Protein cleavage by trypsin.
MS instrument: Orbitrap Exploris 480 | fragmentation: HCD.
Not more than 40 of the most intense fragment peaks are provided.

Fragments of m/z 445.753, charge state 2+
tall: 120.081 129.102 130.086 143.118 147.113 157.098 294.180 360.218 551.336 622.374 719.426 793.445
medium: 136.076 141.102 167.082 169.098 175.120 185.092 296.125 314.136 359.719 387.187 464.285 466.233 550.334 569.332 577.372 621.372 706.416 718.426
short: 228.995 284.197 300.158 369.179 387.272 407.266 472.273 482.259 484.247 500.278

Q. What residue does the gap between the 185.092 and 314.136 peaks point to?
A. Peak-to-peak difference 129.044; matches glutamate (E), residue mass 129.043.

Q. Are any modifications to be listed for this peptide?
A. No, nothing to report.

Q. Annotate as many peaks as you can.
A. y(7) = 793.445, imm(F) = 120.081, y(2) = 294.180, y(1) = 147.113, y(1)-H2O = 129.102, a(2) = 157.098, y(1)-NH3 = 130.086, b(2) = 185.092, y(4) = 464.285, y(5) = 577.372, SELG internal = 387.187, b(3)-H2O = 296.125, y(6) = 706.416, b(2)-H2O = 167.082, b(5)-H2O = 466.233, b(3) = 314.136, b(5) = 484.247, LGL internal = 284.197, y(3) = 407.266, ELG internal = 300.158

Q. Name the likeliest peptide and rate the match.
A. PSELGLFK - 99%

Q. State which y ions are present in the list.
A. y1, y2, y3, y4, y5, y6 and y7.